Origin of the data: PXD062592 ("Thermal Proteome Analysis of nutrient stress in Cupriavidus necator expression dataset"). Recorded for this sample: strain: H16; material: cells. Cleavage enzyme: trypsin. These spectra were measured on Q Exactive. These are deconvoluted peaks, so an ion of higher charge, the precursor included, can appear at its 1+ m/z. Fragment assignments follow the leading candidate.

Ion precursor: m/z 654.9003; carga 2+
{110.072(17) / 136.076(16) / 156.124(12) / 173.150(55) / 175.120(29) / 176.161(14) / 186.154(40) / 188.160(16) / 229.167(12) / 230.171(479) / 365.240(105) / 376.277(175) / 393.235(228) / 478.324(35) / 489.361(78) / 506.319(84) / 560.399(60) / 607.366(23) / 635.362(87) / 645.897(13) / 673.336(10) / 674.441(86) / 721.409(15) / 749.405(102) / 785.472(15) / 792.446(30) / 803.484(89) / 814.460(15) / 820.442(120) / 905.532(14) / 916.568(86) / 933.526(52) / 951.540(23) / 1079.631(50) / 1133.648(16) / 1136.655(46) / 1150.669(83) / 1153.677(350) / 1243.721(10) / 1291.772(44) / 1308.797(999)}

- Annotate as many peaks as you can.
  1308.797 [precursor] | 230.171 [tag ion] | 393.235 [b1] | 376.277 [y1] | 820.442 [b5] | 365.240 [a1] | 749.405 [b4] | 803.484 [y5] | 635.362 [b3] | 674.441 [y4] | 916.568 [y6] | 506.319 [b2] | 489.361 [y2] | 560.399 [y3] | 933.526 [b6] | 478.324 [a2] | 792.446 [a5] | 607.366 [a3] | 136.076 [Imm-Y] | 721.409 [a4] | 785.472 [y5-H2O] | 905.532 [a6] | 645.897 [precursor-H2O^2]

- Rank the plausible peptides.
    (tmt)-YIENALK(tmt) (prob. 0.99)

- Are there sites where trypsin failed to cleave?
  None.

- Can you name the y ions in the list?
  y1, y2, y3, y4, y5 and y6.

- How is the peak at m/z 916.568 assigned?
  m/z 916.568 is due to y6, that is, the last 6 residues (IENALK), charge 1+.

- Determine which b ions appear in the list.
  b1, b2, b3, b4, b5 and b6.